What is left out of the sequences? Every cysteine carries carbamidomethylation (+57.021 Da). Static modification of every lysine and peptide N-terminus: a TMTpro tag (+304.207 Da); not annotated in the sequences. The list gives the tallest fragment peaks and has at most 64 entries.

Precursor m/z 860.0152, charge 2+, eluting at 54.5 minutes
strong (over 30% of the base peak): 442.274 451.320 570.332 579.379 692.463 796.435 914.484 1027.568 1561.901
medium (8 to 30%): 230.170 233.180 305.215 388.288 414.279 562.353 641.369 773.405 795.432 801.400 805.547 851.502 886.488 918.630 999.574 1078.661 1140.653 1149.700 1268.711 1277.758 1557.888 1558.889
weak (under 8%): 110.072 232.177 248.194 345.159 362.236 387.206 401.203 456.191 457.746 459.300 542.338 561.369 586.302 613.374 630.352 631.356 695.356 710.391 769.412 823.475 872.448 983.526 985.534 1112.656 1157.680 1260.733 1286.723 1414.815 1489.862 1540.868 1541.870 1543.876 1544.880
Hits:
* HQACLLLQK: almost certain
Formula: C64[13C]14H133N17[15N]4O19S | Calculated mass: 1718.0158 Da | Share of listed intensity explained: 65% | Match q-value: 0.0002 | Protein match: Myb-binding protein 1A (MYBBP1A, Q9BQG0) | Location: 1028-1036 | Species: Homo sapiens | Residues whose order the peaks leave open: none
Explained peaks: {"110.072": "imm(H)", "305.215": "tag ion", "345.159": "int ACL", "387.206": "int CLL", "401.203": "b4++", "414.279": "a1", "442.274": "b1", "451.320": "y1", "457.746": "b5++", "542.338": "a2", "561.369": "y2-H2O", "562.353": "y2-NH3", "570.332": "b2", "579.379": "y2", "613.374": "a3", "641.369": "b3", "692.463": "y3", "773.405": "a4", "801.400": "b4", "805.547": "y4", "851.502": "p-NH3++", "886.488": "a5", "914.484": "b5", "918.630": "y5", "999.574": "a6", "1027.568": "b6", "1078.661": "y6", "1112.656": "a7", "1140.653": "b7", "1149.700": "y7", "1260.733": "y8-NH3", "1268.711": "b8", "1277.758": "y8"}

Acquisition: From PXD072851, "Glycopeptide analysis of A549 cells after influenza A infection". Recorded for this sample: organism: Homo sapiens; influenza A virus; strain: A549; material: cells; fraction: F13. Proteins were digested with trypsin. Fragmentation was done with HCD.